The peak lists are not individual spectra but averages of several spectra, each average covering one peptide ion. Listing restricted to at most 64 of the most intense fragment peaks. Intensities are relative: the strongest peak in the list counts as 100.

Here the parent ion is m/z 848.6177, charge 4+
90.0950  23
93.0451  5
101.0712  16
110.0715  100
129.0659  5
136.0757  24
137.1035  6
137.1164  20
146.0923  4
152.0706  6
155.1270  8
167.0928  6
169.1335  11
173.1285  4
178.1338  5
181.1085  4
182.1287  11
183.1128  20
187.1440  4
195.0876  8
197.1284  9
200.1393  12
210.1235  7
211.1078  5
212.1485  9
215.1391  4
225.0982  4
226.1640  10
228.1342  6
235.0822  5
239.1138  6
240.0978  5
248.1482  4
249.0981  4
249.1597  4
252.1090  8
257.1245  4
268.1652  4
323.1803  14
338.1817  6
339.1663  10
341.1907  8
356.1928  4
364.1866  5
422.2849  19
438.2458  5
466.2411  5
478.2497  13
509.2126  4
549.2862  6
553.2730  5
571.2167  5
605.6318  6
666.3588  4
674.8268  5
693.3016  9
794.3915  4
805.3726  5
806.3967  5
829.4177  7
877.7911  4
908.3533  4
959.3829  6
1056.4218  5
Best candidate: LTNHSLYLYGHC[+57.0215]AEGDC[+125.0477]REDEHAHEGK[+125.0477]
Certainty: 0.60
Explained peaks:
110.0715  imm H
136.0757  imm Y
197.1284  b2-18
829.4177  b7
338.1817  int. HSL
438.2458  a4
364.1866  int. SLY
466.2411  b4
553.2730  b5
187.1440  a2
666.3588  b6
215.1391  b2

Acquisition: The sample was obtained from Escherichia coli. Note that fragmentation was by HCD.